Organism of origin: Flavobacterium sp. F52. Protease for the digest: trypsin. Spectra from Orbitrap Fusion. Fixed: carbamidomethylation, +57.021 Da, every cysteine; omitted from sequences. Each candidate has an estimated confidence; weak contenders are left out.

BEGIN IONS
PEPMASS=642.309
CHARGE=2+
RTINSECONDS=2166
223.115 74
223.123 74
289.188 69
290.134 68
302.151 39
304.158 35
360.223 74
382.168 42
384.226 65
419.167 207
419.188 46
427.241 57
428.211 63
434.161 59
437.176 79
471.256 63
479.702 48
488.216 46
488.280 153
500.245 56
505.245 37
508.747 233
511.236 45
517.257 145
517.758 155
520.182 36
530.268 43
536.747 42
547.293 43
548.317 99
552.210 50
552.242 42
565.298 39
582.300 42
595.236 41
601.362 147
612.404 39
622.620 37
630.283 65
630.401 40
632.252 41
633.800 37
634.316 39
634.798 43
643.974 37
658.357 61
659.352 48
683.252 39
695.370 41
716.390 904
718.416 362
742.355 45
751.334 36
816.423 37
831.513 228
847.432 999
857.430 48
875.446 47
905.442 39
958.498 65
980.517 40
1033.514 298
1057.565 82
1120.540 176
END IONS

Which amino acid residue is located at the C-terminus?
The residue is lysine (K).

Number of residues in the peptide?
Peptide length = 11 residues.

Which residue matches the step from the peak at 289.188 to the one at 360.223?
Delta = 71.035; match: alanine (A) (residue mass 71.037).

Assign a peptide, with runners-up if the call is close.
  YSWMDIQAAAK (99%)

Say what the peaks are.
289.188 -> y3; 360.223 -> y4; 488.280 -> y5; 601.362 -> y6; 716.390 -> y7; 847.432 -> y8; 1033.514 -> y9; 517.257 -> y9 2+; 1120.540 -> y10; 437.176 -> b3; 683.252 -> b5; 471.256 -> y5-NH3; 508.747 -> y9-NH3 2+; 419.167 -> b3-H2O; 633.800 -> prec-NH3 2+; 428.211 -> internal-DIQA; 488.216 -> internal-MDIQ; 520.182 -> internal-SWMD; 517.758 -> y9 2+ M+1

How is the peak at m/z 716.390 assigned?
m/z 716.390: y7, the last 7 residues (DIQAAAK), charge 1+.

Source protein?
GldK (pkn1_2, A0A1G5KD68, Flavobacterium anhuiense), residues 212 to 222.

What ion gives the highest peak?
m/z 847.432 represents y8, namely the last 8 residues (MDIQAAAK), charge 1+.